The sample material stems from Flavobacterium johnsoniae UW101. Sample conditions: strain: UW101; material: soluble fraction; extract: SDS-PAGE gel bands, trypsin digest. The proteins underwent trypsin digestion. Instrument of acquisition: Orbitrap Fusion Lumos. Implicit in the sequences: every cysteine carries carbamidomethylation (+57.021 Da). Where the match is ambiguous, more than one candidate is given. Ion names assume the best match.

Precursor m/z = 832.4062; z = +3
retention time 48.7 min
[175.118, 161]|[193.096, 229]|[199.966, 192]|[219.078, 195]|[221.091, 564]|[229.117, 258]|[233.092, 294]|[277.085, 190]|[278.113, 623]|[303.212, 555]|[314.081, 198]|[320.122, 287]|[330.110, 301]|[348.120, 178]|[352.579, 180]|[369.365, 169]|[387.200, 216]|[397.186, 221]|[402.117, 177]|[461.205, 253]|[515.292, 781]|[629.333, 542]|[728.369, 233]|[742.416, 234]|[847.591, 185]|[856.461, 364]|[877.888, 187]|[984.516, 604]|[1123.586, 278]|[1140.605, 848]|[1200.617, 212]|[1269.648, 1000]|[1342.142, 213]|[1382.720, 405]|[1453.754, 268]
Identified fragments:
ion	m/z
a2+	193.096
internal M(ox)A	219.078
b2+	221.091
internal DL	229.117
internal EM(ox)	277.085
b3+	278.113
y2+	303.212
internal GFD	320.122
internal EM(ox)A-H2O	330.110
internal EM(ox)A	348.120
internal LEM(ox)A	461.205
y4+	515.292
y5+	629.333
y6+	742.416
y7+	856.461
y8+	984.516
y10-NH3+	1123.586
y10+	1140.605
y11+	1269.648
y12+	1382.720
y13+	1453.754
Peptide candidates:
* YGGFDLLEM(ox)AIEGVQNLNPDRK - 99%
Modifications: oxidation on M9
Formula: C109H171N29O36S
Calculated monoisotopic mass: 2494.2162 Da
Share of listed intensity explained: 76%
From protein: Type VI secretion system contractile sheath protein TssC (Fjoh_3266, A5FEU2)